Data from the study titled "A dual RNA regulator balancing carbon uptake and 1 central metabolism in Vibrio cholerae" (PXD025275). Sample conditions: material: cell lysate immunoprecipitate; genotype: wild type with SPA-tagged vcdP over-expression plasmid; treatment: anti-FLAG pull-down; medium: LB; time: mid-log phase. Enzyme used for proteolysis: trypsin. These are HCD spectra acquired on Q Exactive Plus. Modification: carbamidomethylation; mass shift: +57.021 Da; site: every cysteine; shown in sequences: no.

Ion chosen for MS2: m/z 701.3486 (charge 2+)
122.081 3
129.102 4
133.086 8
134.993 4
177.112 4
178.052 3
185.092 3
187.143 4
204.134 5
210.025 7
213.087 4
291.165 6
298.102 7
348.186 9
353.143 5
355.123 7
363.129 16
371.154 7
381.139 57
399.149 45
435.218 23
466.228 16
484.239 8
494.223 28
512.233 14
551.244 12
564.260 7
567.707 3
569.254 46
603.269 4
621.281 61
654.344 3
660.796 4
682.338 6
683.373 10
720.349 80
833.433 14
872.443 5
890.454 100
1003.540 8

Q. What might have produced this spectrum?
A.
* (pyro)-QGETLGIVGESGSGK | 99%

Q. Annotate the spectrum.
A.
y2 204.134
y3 291.165
y4 348.186
y5 435.218
y6 564.260
y7 621.281
y8 720.349
y9 833.433
y10 890.454
y11 1003.540
b3 298.102
b4 399.149
b5 512.233
b6 569.254
b7 682.338
y1-H2O 129.102
y7-H2O 603.269
y10-H2O 872.443
b4-H2O 381.139
b5-H2O 494.223
b6-H2O 551.244
a4 371.154
a5 484.239
a7 654.344

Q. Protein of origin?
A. ABC transporter, ATP-binding protein (VC_A0977, Q9KKX3), residues 312 to 326; it is shared, with other genes numbering 1.

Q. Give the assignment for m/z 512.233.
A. That peak, m/z 512.233, is b5: the first 5 residues (QGETL), charge 1+.